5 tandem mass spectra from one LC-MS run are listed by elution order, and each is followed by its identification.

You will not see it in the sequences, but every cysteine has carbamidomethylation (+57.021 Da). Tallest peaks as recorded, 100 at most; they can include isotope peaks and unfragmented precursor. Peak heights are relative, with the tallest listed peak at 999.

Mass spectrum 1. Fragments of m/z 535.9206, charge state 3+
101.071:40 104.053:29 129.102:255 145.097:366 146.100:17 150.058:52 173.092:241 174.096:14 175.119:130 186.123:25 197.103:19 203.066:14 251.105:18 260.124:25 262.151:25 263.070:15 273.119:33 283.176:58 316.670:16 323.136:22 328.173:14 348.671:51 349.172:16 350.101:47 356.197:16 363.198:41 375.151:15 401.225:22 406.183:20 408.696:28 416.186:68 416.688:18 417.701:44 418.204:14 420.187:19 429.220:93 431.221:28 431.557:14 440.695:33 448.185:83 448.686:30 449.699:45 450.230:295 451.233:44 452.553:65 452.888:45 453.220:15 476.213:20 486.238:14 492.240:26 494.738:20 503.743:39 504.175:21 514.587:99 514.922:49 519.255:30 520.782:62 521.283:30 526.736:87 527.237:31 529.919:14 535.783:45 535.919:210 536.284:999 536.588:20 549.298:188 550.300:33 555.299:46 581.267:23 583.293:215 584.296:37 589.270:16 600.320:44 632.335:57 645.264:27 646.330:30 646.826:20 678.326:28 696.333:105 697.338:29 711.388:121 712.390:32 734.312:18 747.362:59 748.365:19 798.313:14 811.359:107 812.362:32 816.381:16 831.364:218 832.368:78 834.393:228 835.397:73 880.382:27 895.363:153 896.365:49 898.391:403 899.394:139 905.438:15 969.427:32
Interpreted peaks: y1+ +M = 150.058; y2+ +T = 251.105; y6+ = 798.313; y7+ +P = 895.363; y7++ = 448.185; y10++ +PGK = 589.270; b3+ +GRN = 328.173; b4+ +T = 429.220; b6+ +PG = 583.293; b7+ +K = 711.388; b7++ = 356.197; b12++ = 678.326; y6-CH4SO+ = 734.312; y7-CH4SO+ = 831.364; y7-CH4SO++ = 416.186; b2-NH3+ = 197.103; a4+ = 401.225; a6+ = 555.299; precursor-CH4SO+++ = 514.587; precursor-H2O+++ = 529.919; precursor+++ = 535.919; imm M = 104.053; y7-CH4SO++ 13C = 416.688; y7++ 13C = 448.686; precursor-CH4SO+++ 13C = 514.922; b6+ 13C = 584.296; b7+ 13C = 712.390; y7-CH4SO+ 13C = 832.368
Assignment: GRNTPGKPM[Oxidation]REDTM 99%
Monoisotopic mass: 1604.7399 Da; Order taken from the database: G1-N3, P5-G6, M9-D12
Probable second peptide in the scan: TASDM[Oxidation]VSTSR [z=2] - b2+ = 173.092; y1+ = 175.119; b3+ = 260.124; y2+ = 262.151; y3+ = 363.198; b4+ = 375.151; y4+ = 450.230; y5+ = 549.298; y6+ = 696.333; y7+ = 811.359; b9+ = 896.365; y8+ = 898.391; y9+ = 969.427

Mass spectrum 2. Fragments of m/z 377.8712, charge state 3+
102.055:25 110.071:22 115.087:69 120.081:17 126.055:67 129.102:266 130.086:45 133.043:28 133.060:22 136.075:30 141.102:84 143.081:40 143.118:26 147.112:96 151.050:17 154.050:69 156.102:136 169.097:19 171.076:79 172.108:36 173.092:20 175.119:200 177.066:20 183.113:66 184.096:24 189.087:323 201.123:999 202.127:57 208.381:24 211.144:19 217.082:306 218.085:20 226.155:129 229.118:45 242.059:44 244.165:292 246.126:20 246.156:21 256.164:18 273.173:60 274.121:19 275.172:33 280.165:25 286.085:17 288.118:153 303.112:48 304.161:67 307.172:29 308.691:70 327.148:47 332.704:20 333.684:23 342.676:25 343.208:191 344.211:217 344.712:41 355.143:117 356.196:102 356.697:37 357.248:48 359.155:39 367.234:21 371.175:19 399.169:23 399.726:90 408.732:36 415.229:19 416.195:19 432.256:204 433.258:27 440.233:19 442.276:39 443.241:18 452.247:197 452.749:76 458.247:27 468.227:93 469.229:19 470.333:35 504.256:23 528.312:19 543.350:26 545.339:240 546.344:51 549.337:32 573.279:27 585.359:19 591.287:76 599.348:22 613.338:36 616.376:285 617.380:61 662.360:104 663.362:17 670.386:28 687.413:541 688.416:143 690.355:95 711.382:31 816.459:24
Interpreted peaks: y1+ +R = 175.119; y2+ +E = 304.161; y3+ +K = 432.256; y4+ +L = 545.339; y4++ = 273.173; y5+ +A = 616.376; y5++ = 308.691; y6+ +A = 687.413; y6++ = 344.211; y7+ +E = 816.459; y7++ = 408.732; y8++ +S = 452.247; b2+ +DI = 229.118; y3-NH3+ = 415.229; y4-NH3+ = 528.312; y5-NH3+ = 599.348; y6-NH3+ = 670.386; y7-H2O++ = 399.726; y8-H2O++ = 443.241; a2+ = 201.123; AA-CO internal = 115.087; AA internal = 143.081; SE-CO internal = 189.087; SE internal = 217.082; AAL internal = 256.164; SEA internal = 288.118; SEAA internal = 359.155; imm E = 102.055; a2+ 13C = 202.127; SE internal 13C = 218.085; y6++ 13C = 344.712; y3+ 13C = 433.258; y8++ 13C = 452.749; y4+ 13C = 546.344; y5+ 13C = 617.380; y6+ 13C = 688.416
Assignment: DISEAALKER 99%
Monoisotopic mass: 1130.5932 Da; Order taken from the database: D1-I2

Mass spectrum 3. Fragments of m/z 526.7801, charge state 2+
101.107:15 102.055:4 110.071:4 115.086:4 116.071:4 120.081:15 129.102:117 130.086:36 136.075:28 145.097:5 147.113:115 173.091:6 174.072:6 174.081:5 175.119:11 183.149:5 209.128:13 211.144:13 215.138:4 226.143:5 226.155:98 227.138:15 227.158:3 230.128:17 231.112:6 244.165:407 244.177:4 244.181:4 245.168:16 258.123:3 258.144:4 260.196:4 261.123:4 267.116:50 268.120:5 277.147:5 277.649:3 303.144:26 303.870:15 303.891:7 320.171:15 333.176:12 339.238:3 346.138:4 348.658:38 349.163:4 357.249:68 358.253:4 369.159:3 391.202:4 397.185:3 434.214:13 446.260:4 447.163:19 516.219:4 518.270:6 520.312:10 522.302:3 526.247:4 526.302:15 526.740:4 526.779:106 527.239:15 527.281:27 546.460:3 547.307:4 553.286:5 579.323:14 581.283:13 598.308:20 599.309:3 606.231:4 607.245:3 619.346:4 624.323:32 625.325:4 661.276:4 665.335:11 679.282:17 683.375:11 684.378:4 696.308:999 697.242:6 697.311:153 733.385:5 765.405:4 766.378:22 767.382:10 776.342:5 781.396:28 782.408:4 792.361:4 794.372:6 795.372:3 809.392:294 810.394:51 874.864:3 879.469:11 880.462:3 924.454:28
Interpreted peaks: y1+ +K = 147.113; y2+ +P = 244.165; y3+ +I = 357.249; y5+ +FD = 619.346; y6+ +N = 733.385; b2+ +YR = 320.171; b3+ +N = 434.214; b4+ +F = 581.283; b5+ +D = 696.308; b5++ = 348.658; b6+ +I = 809.392; y1-H2O+ = 129.102; y1-NH3+ = 130.086; y2-H2O+ = 226.155; y2-NH3+ = 227.138; y3-H2O+ = 339.238; b2-NH3+ = 303.144; b5-NH3+ = 679.282; b6-NH3+ = 792.361; a4+ = 553.286; a6+ = 781.396; precursor-NH3++ = 518.270; precursor++ = 526.779; IP-CO internal = 183.149; IP internal = 211.144; imm K = 101.107; imm F = 120.081; imm Y = 136.075; y2-H2O+ 13C = 227.158; y2+ 13C = 245.168; b5++ 13C = 349.163; y3+ 13C = 358.253; precursor++ 13C = 527.281; b5+ 13C = 697.311; b6+ 13C = 810.394
Assignment: YRNFDIPK 99%
Monoisotopic mass: 1051.5451 Da; Order taken from the database: Y1-R2

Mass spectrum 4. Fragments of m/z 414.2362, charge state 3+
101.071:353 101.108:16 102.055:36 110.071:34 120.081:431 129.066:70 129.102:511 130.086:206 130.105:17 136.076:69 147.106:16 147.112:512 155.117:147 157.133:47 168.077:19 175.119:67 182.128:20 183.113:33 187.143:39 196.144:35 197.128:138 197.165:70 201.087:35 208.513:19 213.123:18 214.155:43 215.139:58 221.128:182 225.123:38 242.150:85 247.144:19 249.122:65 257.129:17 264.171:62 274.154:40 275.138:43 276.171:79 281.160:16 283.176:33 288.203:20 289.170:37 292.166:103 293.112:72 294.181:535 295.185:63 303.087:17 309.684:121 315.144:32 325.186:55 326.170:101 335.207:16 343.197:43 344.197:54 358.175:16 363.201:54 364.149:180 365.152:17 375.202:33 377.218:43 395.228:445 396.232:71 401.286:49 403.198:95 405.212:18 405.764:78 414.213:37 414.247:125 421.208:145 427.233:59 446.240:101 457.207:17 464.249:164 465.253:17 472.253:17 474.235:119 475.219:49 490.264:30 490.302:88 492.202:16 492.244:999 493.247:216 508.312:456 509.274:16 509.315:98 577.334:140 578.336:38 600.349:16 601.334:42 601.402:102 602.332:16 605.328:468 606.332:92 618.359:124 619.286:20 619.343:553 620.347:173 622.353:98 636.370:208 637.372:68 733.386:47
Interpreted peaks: y1+ +K = 147.112; y2+ +F = 294.181; y3+ +T = 395.228; y4+ +L = 508.312; y5+ +Q = 636.370; b2+ +KY = 292.166; b3+ +E = 421.208; b4+ +A = 492.244; b5+ +I = 605.328; b6+ +Q = 733.386; y1-H2O+ = 129.102; y1-NH3+ = 130.086; y2-H2O+ = 276.171; y3-H2O+ = 377.218; y4-H2O+ = 490.302; y5-H2O+ = 618.359; y5-NH3+ = 619.343; y5-H2O++ = 309.684; b2-H2O+ = 274.154; b2-NH3+ = 275.138; b3-H2O+ = 403.198; b4-H2O+ = 474.235; b4-NH3+ = 475.219; a1+ = 101.108; a2+ = 264.171; a4+ = 464.249; a5+ = 577.334; LT-CO internal = 187.143; LT-H2O internal = 197.128; EA internal = 201.087; IQ-CO internal = 214.155; LT internal = 215.139; TF-CO internal = 221.128; IQ internal = 242.150; TF internal = 249.122; YE internal = 293.112; QLT-H2O internal = 325.186; QLT internal = 343.197; YEA internal = 364.149; QLTF internal = 490.264; imm Q = 101.071; imm E = 102.055; imm F = 120.081; imm Y = 136.076; y1-H2O+ 13C = 130.105; y2+ 13C = 295.185; YEA internal 13C = 365.152; y3+ 13C = 396.232; a4+ 13C = 465.253; b4+ 13C = 493.247; y4+ 13C = 509.315; a5+ 13C = 578.336; b5+ 13C = 606.332; y5-NH3+ 13C = 620.347; y5+ 13C = 637.372
Assignment: KYEAIQLTFK 99%
Monoisotopic mass: 1239.6863 Da; Order taken from the database: K1-Y2

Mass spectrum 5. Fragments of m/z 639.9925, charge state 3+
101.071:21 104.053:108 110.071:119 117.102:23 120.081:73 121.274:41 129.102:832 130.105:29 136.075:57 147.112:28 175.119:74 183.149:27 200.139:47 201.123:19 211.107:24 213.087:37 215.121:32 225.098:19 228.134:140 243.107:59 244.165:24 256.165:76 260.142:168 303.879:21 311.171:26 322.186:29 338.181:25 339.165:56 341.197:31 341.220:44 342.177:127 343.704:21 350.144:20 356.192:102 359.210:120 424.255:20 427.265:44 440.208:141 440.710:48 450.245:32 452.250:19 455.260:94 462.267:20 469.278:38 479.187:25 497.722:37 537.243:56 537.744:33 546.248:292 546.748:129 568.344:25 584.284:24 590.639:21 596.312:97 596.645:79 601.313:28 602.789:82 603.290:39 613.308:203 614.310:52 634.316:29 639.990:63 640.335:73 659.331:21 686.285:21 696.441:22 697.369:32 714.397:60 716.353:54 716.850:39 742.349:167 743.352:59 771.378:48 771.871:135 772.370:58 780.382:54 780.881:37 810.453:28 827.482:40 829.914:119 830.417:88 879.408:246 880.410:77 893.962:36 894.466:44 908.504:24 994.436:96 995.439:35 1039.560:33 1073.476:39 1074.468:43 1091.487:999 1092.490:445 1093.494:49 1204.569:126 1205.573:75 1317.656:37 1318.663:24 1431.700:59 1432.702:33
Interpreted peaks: y1+ +R = 175.119; y2+ +F = 322.186; y3+ +Q = 450.245; y4+ +Y = 613.308; y5+ +E = 742.349; y6+ +H = 879.408; y6++ = 440.208; y7+ +D = 994.436; y7++ = 497.722; y8+ +P = 1091.487; y8++ = 546.248; y9+ +L = 1204.569; y9++ = 602.789; y10+ +L = 1317.656; y10++ = 659.331; y11+ +N = 1431.700; y11++ = 716.353; y12++ +Q = 780.382; y13++ +V = 829.914; y14++ +K = 893.962; y14+++ = 596.312; b2+ +MK = 260.142; b3+ +V = 359.210; b5+ +QN = 601.313; b6+ +L = 714.397; b7+ +L = 827.482; b9+ +PD = 1039.560; y8-H2O+ = 1073.476; y8-NH3+ = 1074.468; y8-H2O++ = 537.243; y12-H2O++ = 771.378; y12-NH3++ = 771.871; b3-H2O+ = 341.197; b5-NH3+ = 584.284; b6-NH3+ = 697.369; b7-NH3+ = 810.453; precursor-NH3+++ = 634.316; precursor+++ = 639.990; VQ-CO internal = 200.139; PD internal = 213.087; VQ internal = 228.134; QN internal = 243.107; NLL internal = 341.220; VQN internal = 342.177; PDH internal = 350.144; QNL internal = 356.192; VQNL internal = 455.260; QNLL internal = 469.278; PDHE internal = 479.187; imm Q = 101.071; imm M = 104.053; imm H = 110.071; imm F = 120.081; imm Y = 136.075; y6++ 13C = 440.710; y8-H2O++ 13C = 537.744; y8++ 13C = 546.748; y14+++ 13C = 596.645; y9++ 13C = 603.290; y4+ 13C = 614.310; y11++ 13C = 716.850; y5+ 13C = 743.352; y12-NH3++ 13C = 772.370; y12++ 13C = 780.881; y13++ 13C = 830.417; y6+ 13C = 880.410; y14++ 13C = 894.466; y7+ 13C = 995.439; y8+ 13C = 1092.490; y8+ 13C2 = 1093.494; y9+ 13C = 1205.573; y10+ 13C = 1318.663; y11+ 13C = 1432.702
Assignment: MKVQNLLPDHEYQFR 99%
Monoisotopic mass: 1916.9567 Da; Order taken from the database: none

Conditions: Sample organism: Homo sapiens. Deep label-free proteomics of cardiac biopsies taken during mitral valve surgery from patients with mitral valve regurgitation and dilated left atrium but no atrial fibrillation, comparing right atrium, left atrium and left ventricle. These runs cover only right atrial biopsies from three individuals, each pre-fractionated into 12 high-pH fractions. Sample details: material: right atrium biopsy; clinical group: mitral valve regurgitation; fraction: 1. The digest was prepared with trypsin. Tandem mass spectra were obtained on Q Exactive by means of HCD fragmentation.